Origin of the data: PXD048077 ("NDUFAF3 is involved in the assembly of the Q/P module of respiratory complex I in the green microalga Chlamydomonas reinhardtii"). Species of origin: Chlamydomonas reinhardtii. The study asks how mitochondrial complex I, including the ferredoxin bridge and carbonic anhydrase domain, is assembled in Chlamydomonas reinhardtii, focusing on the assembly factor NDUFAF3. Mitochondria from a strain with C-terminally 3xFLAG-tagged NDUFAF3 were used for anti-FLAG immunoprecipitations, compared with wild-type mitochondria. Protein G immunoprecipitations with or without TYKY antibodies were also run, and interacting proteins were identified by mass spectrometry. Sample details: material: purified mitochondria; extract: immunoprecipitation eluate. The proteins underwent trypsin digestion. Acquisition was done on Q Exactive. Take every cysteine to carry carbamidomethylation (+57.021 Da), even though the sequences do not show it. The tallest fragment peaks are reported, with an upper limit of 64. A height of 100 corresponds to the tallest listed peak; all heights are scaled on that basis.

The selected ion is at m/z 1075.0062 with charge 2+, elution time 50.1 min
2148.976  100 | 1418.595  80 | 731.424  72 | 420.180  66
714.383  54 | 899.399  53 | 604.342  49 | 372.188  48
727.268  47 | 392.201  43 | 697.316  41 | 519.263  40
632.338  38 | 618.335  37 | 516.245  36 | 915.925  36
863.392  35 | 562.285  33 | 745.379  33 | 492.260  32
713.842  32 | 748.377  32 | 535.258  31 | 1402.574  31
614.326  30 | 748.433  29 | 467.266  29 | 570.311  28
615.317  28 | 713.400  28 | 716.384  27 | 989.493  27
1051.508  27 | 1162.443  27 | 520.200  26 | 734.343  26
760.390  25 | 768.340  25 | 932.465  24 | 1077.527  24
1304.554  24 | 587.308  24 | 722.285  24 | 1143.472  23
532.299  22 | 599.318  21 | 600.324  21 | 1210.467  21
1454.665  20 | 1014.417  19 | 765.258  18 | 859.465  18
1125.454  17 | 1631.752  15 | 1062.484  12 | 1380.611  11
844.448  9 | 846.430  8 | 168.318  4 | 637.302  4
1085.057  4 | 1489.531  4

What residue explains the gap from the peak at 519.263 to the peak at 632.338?
That is a gap of 113.075, so it matches leucine or isoleucine (L/I) (residue mass 113.084).

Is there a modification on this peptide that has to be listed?
No modifications to list.

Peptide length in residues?
19 residues long.

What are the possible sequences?
1. FGNTVLVQFEDMAYDNASK - almost certain

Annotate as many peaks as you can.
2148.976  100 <precursor> | 1418.595  80 <y12> | 731.424  72 <unknown> | 420.180  66 <b4>
714.383  54 <b7-NH3> | 899.399  53 <y8> | 604.342  49 <a6> | 372.188  48 <int GNTV>
727.268  47 <unknown> | 392.201  43 <unknown> | 697.316  41 <y6> | 519.263  40 <b5>
632.338  38 <b6> | 618.335  37 <unknown> | 516.245  36 <y5-H2O> | 915.925  36 <y16(2+)>
863.392  35 <unknown> | 562.285  33 <unknown> | 745.379  33 <unknown> | 492.260  32 <unknown>
713.842  32 <unknown> | 748.377  32 <unknown> | 535.258  31 <unknown> | 1402.574  31 <unknown>
614.326  30 <b6-H2O> | 748.433  29 <unknown> | 467.266  29 <unknown> | 570.311  28 <unknown>
615.317  28 <b6-NH3> | 713.400  28 <b7-H2O> | 716.384  27 <unknown> | 989.493  27 <b9-NH3>
1051.508  27 <unknown> | 1162.443  27 <unknown> | 520.200  26 <int QFED> | 734.343  26 <unknown>
760.390  25 <unknown> | 768.340  25 <y7> | 932.465  24 <unknown> | 1077.527  24 <unknown>
1304.554  24 <unknown> | 587.308  24 <unknown> | 722.285  24 <unknown> | 1143.472  23 <y10>
532.299  22 <unknown> | 599.318  21 <unknown> | 600.324  21 <unknown> | 1210.467  21 <unknown>
1454.665  20 <unknown> | 1014.417  19 <y9> | 765.258  18 <unknown> | 859.465  18 <b8>
1125.454  17 <y10-H2O> | 1631.752  15 <unknown> | 1062.484  12 <unknown> | 1380.611  11 <unknown>
844.448  9 <unknown> | 846.430  8 <unknown> | 168.318  4 <unknown> | 637.302  4 <unknown>
1085.057  4 <unknown> | 1489.531  4 <unknown>

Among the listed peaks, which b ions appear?
b4, b5, b6 and b8.

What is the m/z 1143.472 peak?
m/z 1143.472 is labelled y10, which refers to the last 10 residues (EDMAYDNASK), charge 1+.